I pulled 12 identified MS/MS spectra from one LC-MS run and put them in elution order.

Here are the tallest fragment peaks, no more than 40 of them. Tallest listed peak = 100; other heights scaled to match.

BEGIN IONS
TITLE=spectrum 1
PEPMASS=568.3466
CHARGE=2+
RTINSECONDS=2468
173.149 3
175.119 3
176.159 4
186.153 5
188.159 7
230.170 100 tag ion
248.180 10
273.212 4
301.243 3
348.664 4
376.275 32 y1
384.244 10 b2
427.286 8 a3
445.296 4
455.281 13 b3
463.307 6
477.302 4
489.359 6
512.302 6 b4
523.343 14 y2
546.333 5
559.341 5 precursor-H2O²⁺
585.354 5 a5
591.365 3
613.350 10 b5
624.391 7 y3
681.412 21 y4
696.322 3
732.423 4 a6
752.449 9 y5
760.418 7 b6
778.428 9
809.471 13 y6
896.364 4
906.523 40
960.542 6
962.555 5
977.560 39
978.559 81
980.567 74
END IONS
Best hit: (tmt)-PGAGTFK(tmt) [firm, 99%]

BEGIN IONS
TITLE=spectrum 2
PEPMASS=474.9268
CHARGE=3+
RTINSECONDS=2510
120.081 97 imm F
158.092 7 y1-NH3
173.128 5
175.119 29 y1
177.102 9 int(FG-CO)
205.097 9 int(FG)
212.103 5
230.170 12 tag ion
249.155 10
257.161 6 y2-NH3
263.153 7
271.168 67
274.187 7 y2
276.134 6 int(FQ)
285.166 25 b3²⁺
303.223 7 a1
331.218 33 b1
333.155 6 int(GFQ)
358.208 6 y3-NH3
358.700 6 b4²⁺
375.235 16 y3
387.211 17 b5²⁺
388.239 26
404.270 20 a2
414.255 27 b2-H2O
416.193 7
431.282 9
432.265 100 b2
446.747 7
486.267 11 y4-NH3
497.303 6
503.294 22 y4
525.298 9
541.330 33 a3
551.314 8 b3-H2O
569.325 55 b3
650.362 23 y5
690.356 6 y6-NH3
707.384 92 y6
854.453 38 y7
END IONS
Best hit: (tmt)-TTHFGFQTVR [firm, 99%]

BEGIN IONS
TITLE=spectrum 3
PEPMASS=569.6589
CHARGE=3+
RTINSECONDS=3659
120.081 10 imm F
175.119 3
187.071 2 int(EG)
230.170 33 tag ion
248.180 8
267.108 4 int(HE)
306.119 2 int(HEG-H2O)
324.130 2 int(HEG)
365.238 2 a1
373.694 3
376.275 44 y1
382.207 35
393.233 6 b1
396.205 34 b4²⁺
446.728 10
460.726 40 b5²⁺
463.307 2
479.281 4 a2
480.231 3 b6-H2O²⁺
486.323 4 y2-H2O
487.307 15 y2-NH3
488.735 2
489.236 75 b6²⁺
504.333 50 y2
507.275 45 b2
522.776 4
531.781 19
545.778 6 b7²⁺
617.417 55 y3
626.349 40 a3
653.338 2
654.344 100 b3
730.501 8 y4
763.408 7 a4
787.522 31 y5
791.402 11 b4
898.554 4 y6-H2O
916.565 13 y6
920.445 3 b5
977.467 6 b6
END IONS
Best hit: (tmt)-YNFHEGILQK(tmt) [firm, 99%]

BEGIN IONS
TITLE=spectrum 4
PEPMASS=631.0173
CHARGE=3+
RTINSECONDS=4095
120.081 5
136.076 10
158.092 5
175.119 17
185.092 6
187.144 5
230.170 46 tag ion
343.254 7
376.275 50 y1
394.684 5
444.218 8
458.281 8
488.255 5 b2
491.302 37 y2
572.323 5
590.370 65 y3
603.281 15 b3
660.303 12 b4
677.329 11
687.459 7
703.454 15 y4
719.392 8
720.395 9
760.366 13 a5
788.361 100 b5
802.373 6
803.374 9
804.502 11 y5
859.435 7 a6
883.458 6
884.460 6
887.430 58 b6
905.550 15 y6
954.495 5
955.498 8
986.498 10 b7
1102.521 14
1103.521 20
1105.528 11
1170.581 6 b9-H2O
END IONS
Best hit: (tmt)-EEDGQVVTTIVDK(tmt) [firm, 99%]

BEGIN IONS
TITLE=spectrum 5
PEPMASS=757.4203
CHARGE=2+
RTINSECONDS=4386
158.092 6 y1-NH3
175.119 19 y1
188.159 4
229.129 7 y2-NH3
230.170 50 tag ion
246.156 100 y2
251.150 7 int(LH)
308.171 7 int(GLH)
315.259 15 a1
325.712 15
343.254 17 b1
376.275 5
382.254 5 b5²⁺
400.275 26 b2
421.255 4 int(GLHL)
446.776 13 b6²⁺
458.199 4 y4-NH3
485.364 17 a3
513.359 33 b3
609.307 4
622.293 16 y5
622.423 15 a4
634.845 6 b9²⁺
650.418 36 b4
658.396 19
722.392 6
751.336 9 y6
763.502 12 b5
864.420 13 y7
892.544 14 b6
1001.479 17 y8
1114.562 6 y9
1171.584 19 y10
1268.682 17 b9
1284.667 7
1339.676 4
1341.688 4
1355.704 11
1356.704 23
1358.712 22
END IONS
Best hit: (tmt)-LGLHLEFNDAR [firm, 99%]

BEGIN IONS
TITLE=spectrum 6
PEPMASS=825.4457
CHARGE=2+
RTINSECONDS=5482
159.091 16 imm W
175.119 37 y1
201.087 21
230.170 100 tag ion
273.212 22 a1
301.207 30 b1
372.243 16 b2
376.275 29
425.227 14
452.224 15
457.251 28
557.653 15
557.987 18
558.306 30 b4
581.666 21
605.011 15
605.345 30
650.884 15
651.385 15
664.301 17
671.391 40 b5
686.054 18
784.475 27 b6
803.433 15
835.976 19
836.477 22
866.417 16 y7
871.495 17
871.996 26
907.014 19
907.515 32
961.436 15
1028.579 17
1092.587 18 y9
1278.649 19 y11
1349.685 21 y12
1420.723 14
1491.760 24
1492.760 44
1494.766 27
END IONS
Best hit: (tmt)-AAGELITTATWMR [firm, 99%]

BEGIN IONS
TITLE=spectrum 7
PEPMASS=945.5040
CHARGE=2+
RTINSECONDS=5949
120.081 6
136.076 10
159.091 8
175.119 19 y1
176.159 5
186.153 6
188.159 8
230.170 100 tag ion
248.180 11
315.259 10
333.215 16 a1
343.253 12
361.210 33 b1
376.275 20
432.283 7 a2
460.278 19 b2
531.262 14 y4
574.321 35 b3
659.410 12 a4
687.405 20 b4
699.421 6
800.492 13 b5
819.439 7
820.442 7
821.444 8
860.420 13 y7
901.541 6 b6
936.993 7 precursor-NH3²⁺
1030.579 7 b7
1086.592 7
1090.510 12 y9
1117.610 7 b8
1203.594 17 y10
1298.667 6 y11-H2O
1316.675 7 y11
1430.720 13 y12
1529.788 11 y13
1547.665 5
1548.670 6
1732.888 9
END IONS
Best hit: (tmt)-MVNILTESLENNQR [firm, 99%]

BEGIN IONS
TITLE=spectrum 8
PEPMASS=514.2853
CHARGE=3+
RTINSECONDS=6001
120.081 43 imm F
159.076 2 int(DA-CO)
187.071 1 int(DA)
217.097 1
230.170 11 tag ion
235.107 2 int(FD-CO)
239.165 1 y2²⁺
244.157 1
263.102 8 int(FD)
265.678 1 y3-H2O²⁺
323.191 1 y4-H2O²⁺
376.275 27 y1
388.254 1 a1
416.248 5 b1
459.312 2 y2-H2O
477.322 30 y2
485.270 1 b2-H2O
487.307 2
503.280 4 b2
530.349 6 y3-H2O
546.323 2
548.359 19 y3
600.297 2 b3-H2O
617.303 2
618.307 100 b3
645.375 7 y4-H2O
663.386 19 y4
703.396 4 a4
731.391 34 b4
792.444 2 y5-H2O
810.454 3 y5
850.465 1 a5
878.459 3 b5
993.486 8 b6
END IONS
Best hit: (tmt)-WSDIFDATK(tmt) [firm, 99%]

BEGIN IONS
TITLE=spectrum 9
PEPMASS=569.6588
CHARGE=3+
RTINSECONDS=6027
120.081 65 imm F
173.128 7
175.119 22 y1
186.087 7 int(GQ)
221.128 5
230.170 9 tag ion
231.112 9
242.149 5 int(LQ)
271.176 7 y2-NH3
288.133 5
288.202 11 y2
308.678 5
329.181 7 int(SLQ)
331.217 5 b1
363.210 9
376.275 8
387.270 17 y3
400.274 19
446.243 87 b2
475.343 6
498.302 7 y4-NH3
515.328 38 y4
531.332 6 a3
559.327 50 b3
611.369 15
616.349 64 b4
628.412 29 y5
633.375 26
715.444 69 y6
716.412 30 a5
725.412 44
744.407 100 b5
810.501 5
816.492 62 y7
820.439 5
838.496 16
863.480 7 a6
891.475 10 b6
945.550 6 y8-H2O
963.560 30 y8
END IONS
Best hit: (tmt)-TDLGQFTSLQVLR [firm, 99%]

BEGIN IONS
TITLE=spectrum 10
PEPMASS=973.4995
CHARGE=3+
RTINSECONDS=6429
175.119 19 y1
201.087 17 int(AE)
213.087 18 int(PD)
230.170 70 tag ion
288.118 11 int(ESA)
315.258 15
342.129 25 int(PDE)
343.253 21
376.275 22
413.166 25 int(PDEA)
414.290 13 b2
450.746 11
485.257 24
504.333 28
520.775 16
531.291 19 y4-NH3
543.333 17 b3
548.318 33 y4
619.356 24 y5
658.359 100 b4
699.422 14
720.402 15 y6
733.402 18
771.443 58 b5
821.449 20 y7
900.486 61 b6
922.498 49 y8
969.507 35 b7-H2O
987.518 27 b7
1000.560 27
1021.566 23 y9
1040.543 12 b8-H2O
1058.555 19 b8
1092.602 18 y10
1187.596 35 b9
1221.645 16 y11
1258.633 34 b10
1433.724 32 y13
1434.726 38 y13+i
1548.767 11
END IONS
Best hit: (tmt)-ALEDLESAEAINPDEAVTTTAPLYR [firm, 98%]

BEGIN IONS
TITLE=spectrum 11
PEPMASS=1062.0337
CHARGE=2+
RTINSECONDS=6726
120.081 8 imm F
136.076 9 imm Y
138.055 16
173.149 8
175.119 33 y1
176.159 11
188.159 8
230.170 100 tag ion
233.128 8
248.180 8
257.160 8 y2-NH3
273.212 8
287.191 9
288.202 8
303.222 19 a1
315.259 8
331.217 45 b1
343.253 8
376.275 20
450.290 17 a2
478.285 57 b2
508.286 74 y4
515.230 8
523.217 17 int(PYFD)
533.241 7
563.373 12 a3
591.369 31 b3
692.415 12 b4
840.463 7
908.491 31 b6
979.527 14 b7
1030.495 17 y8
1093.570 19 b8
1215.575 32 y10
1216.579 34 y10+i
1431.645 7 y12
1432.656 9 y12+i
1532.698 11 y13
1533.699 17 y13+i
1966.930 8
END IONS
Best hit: (tmt)-TFITTDANPYFDSFVR [firm, 99%]

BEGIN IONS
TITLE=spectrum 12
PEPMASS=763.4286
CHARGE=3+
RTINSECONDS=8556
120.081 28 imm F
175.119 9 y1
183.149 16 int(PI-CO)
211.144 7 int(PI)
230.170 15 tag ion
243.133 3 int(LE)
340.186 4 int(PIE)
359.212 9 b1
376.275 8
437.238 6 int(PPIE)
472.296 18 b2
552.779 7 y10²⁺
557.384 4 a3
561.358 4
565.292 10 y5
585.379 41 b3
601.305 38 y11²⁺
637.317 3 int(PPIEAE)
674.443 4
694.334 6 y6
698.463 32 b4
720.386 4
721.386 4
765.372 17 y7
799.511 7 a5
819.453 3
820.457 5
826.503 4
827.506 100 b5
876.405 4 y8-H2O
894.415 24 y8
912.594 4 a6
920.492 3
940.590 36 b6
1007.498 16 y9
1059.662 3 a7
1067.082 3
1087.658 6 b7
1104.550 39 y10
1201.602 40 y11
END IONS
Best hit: (tmt)-ELLLELFPPIEAESTTTR [good, 90%]

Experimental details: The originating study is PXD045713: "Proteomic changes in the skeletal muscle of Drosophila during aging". The biological source of the sample is Drosophila melanogaster. The proteins were cleaved with trypsin. Acquisition: HCD on Orbitrap Fusion.